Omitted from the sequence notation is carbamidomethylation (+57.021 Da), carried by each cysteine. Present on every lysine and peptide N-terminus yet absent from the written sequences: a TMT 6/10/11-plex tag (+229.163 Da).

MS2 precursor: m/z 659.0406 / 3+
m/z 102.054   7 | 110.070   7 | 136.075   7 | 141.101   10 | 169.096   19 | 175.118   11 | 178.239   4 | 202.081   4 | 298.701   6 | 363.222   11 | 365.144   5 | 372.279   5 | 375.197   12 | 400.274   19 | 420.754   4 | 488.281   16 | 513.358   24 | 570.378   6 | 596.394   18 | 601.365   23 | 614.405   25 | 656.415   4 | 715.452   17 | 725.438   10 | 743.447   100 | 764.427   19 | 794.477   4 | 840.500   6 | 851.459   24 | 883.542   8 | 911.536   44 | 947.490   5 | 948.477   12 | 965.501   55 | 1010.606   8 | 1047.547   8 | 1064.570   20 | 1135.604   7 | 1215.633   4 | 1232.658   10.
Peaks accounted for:
| m/z | ion |
|---|---|
| 743.447 | b5 |
| 965.501 | y8 |
| 911.536 | b7 |
| 614.405 | b4 |
| 851.459 | y7 |
| 513.358 | b3 |
| 601.365 | y5 |
| 1064.570 | y9 |
| 764.427 | y6 |
| 400.274 | b2 |
| 169.096 | internal-PA |
| 596.394 | b4-H2O |
| 715.452 | a5 |
| 488.281 | y4 |
| 375.197 | y3 |
| 948.477 | y8-NH3 |
| 175.118 | y1 |
| 1232.658 | y11 |
| 725.438 | b5-H2O |
| 141.101 | internal-PA-CO |
| 1010.606 | b8 |
| 1047.547 | y9-NH3 |
| 883.542 | a7 |
| 1135.604 | y10 |
| 136.075 | Y immonium |
| 102.054 | E immonium |
| 840.500 | b6 |
| 365.144 | internal-NSY |
| 372.279 | a2 |
| 947.490 | y8-H2O |
| 1215.633 | y11-NH3 |
| 202.081 | internal-NS |
Candidate: GLLTEPAVNSYLLAER 99%
Modified residues: only the fixed ones | Molecular formula: C86[13C]4H148N21[15N]O27 | Calculated monoisotopic mass: 1974.0989 Da | Bond coverage: 13 of 15 | Source protein: Protein-glutamine gamma-glutamyltransferase 2 (TGM2, A0ABI7XYT1) | Location: 654-669 | Species: Felis catus | Observed mass: 1974.100 Da

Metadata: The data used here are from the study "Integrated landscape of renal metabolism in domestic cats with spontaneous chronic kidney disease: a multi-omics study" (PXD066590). Source species: Felis catus. Conditions of this sample: material: kidney cortex. Digestion of the proteins employed trypsin. Mass spectrometer used: Orbitrap Fusion Lumos.